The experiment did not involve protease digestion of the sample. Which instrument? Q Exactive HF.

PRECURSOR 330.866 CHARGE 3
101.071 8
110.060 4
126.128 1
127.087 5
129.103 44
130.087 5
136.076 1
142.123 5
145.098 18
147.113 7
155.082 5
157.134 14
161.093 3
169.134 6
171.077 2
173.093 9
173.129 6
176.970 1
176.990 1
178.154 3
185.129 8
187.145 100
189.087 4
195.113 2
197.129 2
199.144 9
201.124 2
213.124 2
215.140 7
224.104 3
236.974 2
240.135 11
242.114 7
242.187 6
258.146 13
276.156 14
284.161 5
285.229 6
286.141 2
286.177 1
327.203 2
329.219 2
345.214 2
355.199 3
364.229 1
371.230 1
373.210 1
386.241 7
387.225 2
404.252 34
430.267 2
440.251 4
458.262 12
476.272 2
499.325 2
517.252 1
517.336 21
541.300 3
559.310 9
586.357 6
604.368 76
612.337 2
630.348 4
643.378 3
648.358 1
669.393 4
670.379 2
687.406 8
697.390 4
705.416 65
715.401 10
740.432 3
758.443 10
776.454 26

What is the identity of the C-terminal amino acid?
Residue: lysine (K).

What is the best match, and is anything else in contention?
TLATSIKEK
How sure: confident, 99%

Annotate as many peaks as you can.
y1+ +K = 147.113, y2+ +E = 276.156, y3+ +K = 404.252, y4+ +I = 517.336, y5+ +S = 604.368, y6+ +T = 705.416, y7+ +A = 776.454, b2+ +TL = 215.140, b3+ +A = 286.177, b4+ +T = 387.225, y1-H2O+ = 129.103, y1-NH3+ = 130.087, y2-H2O+ = 258.146, y3-H2O+ = 386.241, y4-H2O+ = 499.325, y5-H2O+ = 586.357, y6-H2O+ = 687.406, y7-H2O+ = 758.443, b2-H2O+ = 197.129, a2+ = 187.145, int(AT-CO) = 145.098, int(AT-H2O) = 155.082, int(LA-CO) = 157.134, int(TS-CO) = 161.093, int(TS-H2O) = 171.077, int(AT) = 173.093, int(SI-CO) = 173.129, int(LA) = 185.129, int(TS) = 189.087, int(SI) = 201.124, int(IK) = 242.187, int(SIK) = 329.219, int(IKE) = 371.230, int(LATS) = 373.210, int(TSIK) = 430.267, int(SIKE) = 458.262